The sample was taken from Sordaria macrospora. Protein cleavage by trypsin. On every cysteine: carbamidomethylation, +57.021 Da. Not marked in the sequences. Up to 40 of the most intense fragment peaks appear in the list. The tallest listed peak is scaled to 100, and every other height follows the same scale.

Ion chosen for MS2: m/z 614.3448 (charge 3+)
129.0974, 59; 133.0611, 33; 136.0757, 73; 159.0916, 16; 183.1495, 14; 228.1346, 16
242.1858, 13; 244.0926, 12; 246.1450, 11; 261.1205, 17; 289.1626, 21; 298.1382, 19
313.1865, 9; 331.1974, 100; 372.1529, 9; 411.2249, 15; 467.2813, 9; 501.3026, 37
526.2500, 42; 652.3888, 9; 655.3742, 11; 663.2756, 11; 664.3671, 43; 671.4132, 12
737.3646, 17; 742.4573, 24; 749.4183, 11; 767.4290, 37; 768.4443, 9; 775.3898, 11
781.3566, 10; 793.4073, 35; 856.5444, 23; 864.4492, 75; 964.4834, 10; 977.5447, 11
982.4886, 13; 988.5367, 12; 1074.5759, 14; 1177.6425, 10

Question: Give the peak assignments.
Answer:
331.20  y3+
501.30  y5+
664.37  y6+
793.41  y7+
864.45  y8+
1074.58  y10+
242.19  b2+
767.43  b7+
1177.64  b11+
313.19  y3-H2O+
775.39  y7-H2O+
749.42  b7-H2O+
298.14  int(PAE)
411.22  int(PAEI)
526.25  int(PAEID)
136.08  immonium Y

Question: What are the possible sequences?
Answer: LKPAEIDPLAEYGLPSK
Estimated confidence: 0.90
Lower-ranked matches: nothing close

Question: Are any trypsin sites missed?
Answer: Zero.

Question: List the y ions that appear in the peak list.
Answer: y3, y5, y6, y7, y8 and y10.

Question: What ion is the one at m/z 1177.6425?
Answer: The annotation at m/z 1177.6425 is b11+, which stands for the first 11 residues (LKPAEIDPLAE), charge 1+.